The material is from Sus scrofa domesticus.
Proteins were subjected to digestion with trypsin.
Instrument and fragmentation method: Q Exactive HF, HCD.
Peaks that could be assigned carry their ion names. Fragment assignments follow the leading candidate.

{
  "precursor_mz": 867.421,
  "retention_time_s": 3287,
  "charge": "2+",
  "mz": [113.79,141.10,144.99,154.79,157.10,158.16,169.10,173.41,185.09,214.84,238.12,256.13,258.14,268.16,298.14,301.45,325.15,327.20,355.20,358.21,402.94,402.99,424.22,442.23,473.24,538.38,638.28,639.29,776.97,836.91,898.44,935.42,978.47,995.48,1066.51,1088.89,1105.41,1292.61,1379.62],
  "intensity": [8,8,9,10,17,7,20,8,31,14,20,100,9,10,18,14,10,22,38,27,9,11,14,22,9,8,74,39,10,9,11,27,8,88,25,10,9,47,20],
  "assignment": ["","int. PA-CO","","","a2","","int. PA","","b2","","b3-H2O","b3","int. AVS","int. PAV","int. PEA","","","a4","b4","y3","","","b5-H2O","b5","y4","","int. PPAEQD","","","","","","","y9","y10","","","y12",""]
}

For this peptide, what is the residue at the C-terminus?
K, lysine.

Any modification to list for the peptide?
Modifications to report: none.

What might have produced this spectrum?
1) SPAVSPEAPPAEQDPNK (confidence 99%)

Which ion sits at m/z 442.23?
The peak at m/z 442.23 is the ion b5, which here means the first 5 residues (SPAVS), charge 1+.

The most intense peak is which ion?
m/z 256.13 is assigned as b3, that is, the first 3 residues (SPA), charge 1+.

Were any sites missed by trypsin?
Count: 0.